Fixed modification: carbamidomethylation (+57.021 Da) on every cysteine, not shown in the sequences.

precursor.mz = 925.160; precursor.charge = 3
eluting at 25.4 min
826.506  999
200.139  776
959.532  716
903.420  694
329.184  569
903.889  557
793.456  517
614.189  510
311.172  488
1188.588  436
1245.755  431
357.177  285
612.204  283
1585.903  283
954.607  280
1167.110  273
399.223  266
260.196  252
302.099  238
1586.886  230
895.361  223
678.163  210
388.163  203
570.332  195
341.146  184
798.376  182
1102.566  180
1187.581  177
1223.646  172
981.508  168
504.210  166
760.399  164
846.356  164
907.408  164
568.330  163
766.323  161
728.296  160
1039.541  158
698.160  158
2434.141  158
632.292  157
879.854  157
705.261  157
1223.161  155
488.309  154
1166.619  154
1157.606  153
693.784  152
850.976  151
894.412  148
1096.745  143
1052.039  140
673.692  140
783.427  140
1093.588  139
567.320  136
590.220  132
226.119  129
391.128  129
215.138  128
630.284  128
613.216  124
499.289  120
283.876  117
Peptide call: AKELGATECINPQDYKKPIQEVLK via the M+1 peak
Probability: 0.75
Close rivals: AKELGATECIN[+0.9840]PQDYKKPIQEVLK 0.10
Either deamidation, or the instrument picked a heavier isotope.
Precursor neutral mass: 2772.458 Da (M+1 peak)
Annotation for the first candidate:
b2	200.139
y2	260.196
b3-H2O	311.172
b3	329.184
PQD internal	341.146
QEV internal	357.177
TEC internal	391.128
y4	488.309
b5	499.289
PQDY internal	504.210
PIQEV internal	567.320
b6	570.332
PQDYKK internal	760.399
y13++	793.456
y7	826.506
y8	954.607
y20-NH3++	1157.606
b11	1187.581
b11 isotope	1188.588
y10	1245.755
y13	1585.903

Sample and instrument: Origin (species): Homo sapiens. The sample: material: lung tissue; clinical group: adjacent non-tumor lung; method: label-free LC-MS/MS, Q Exactive, basic reversed-phase fractionation; fraction: bRPLC fraction 10. Enzyme used for proteolysis: trypsin. Fragmentation = HCD.